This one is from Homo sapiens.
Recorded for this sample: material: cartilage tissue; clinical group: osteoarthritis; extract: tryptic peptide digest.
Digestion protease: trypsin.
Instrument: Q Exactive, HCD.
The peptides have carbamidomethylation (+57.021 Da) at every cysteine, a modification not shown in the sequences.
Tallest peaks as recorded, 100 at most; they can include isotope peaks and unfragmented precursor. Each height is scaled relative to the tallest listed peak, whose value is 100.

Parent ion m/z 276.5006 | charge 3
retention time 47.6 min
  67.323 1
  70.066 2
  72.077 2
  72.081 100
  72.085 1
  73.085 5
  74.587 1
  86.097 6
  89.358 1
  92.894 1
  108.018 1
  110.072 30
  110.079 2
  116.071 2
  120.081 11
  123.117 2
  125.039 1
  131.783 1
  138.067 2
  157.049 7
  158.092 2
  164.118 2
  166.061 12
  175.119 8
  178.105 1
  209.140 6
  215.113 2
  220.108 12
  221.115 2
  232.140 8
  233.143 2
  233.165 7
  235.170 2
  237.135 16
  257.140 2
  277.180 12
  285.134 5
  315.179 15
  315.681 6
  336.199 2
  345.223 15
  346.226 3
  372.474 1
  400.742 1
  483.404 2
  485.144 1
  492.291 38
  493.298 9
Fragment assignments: 72.081 immonium V, 73.085 immonium V iso1, 86.097 immonium L/I, 110.072 immonium H, 120.081 immonium F, 158.092 y1-NH3, 175.119 y1, 209.140 VH-CO internal, 215.113 y2-NH3, 232.140 y2, 233.143 y2 iso1, 237.135 VH internal, 257.140 HF-CO internal, 285.134 HF internal, 315.179 y5^2, 315.681 y5^2 iso1, 336.199 b3, 345.223 y3, 346.226 y3 iso1, 492.291 y4, 493.298 y4 iso1
Ranked matches:
* VVHFLGR [almost certain]
Elemental formula: C39H62N12O8; Calculated monoisotopic mass: 826.4814 Da; Share of listed intensity explained: 77%; Bond coverage: 5 of 6; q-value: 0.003; Protein: Glycogenin-1 (GYG1, P46976); Taxon: Homo sapiens; Measured neutral mass: 826.480 Da; Stretches of unproven order: none